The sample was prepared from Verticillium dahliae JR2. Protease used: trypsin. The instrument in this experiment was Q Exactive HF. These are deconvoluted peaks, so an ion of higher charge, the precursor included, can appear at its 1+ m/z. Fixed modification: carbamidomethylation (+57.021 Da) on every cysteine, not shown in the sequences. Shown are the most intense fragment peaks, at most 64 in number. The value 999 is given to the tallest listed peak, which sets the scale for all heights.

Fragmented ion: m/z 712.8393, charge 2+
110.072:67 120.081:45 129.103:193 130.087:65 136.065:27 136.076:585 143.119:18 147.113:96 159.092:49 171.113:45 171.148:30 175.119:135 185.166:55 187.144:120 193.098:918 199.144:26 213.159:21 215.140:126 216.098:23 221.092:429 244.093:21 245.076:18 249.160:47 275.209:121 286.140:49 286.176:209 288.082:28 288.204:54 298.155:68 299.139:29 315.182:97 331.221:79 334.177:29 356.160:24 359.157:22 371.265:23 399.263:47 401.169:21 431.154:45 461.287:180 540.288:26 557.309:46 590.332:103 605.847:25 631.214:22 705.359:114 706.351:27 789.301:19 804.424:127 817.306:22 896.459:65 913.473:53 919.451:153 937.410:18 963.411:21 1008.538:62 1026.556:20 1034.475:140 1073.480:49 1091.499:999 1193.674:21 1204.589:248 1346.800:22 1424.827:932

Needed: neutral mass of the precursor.
1423.664 Da, the result of (m/z minus 1.00728) times 2.

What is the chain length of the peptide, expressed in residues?
12 residues.

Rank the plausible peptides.
GYLGDDVDEWKK
Match confidence: very strong
Lower-ranked matches: none close

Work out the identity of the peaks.
129.10 is y1-H2O; 130.09 is y1-NH3; 136.08 is Imm-Y; 143.12 is internal LG-CO; 147.11 is y1; 159.09 is Imm-W; 171.11 is internal LG; 193.10 is a2; 221.09 is b2; 245.08 is internal DE; 275.21 is y2; 286.14 is internal LGD; 288.08 is internal GDD; 315.18 is internal WK; 334.18 is b3; 401.17 is internal LGDD; 431.15 is internal DEW; 461.29 is y3; 590.33 is y4; 705.36 is y5; 804.42 is y6; 919.45 is y7; 1034.48 is y8; 1073.48 is y9-H2O; 1091.50 is y9; 1204.59 is y10

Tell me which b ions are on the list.
b2 and b3.

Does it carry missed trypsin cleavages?
The sequence shows 1: after K11.

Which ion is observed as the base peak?
m/z 1091.499 is identified as y9, representing the last 9 residues (GDDVDEWKK), charge 1+.